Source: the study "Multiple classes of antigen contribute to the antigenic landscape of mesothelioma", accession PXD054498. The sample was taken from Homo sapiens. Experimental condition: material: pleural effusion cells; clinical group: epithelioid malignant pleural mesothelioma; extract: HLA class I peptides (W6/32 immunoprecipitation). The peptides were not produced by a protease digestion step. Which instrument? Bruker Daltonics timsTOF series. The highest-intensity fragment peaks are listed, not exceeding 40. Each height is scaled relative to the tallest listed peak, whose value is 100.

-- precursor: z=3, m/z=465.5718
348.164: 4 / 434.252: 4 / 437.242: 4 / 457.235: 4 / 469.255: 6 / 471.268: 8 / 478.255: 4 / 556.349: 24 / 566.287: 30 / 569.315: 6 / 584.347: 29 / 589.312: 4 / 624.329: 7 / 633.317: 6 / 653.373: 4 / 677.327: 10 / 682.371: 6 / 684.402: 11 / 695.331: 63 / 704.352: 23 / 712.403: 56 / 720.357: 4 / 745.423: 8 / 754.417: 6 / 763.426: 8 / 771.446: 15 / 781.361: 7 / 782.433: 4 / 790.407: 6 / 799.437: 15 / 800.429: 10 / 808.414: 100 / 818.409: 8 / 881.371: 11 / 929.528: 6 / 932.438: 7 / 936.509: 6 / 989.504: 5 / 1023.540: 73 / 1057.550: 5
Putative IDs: {"EEISKLEERVY": 0.99}
Mods: none
Formula: C61H99N15O22
Error: -11.0 ppm
Intensity explained: 50%
Backbone bonds with an ion: 6 of 10
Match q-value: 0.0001
Protein: Macrophage scavenger receptor types I and II (MSR1, P21757)
Species: Homo sapiens
Order taken from the database: E1-I3, R9-Y11
Marked peaks:
348.164	y5 2+
437.242	y3
566.287	y4
624.329	y10-H2O 2+
677.327	y5-H2O
682.371	b6-H2O
695.331	y5
790.407	y6-H2O
808.414	y6
936.509	y7
1023.540	y8